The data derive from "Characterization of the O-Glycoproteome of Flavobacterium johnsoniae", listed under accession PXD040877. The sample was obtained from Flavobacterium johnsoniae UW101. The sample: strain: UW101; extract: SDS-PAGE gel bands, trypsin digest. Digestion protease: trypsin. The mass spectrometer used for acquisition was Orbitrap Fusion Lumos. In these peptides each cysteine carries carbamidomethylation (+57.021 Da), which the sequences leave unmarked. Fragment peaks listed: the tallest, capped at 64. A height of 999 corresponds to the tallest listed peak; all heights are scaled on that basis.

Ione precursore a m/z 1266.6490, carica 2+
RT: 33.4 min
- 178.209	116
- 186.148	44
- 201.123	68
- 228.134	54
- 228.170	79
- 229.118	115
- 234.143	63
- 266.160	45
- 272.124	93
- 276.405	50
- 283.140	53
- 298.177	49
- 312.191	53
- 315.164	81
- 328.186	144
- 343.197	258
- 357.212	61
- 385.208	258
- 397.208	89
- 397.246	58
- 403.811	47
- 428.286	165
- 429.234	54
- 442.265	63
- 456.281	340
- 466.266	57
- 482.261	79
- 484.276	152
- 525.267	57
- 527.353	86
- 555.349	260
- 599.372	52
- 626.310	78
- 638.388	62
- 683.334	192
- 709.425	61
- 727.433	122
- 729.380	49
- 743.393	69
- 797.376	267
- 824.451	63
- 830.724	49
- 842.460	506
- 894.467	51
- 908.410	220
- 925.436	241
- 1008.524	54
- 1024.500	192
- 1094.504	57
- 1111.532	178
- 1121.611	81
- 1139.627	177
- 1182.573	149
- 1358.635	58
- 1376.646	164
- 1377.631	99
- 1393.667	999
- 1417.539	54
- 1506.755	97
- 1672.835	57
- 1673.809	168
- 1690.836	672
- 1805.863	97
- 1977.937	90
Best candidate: VKDIVTADPSLPNASVQNGTQYSK (prob. 99%)
Formula: C109H178N30O39 | Calculated monoisotopic mass: 2531.2867 Da | Bond coverage: 18 of 23 | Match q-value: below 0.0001 | Order taken from the database: V1-K2, T6-A7, P9-S10, P12-N13, S23-K24
Fragment matches: int(VT) 201.123; int(VQ) 228.134; b2 228.170; int(DI) 229.118; y2 234.143; int(PNA) 283.140; int(PSL) 298.177; int(SVQ) 315.164; int(DIV) 328.186; b3 343.197; int(KDI) 357.212; y3 397.208; a4 428.286; int(DIVT) 429.234; b4 456.281; y4 525.267; a5 527.353; b5 555.349; y5 626.310; b6-H2O 638.388; y6 683.334; b7-H2O 709.425; b7 727.433; y7 797.376; b8-H2O 824.451; b8 842.460; y8-NH3 908.410; y8 925.436; y9 1024.500; y10-NH3 1094.504; y10 1111.532; b11-H2O 1121.611; b11 1139.627; y11 1182.573; y13-NH3 1376.646; y13 1393.667; y14 1506.755; y16-H2O 1672.835; y16-NH3 1673.809; y16 1690.836; y17 1805.863; y19 1977.937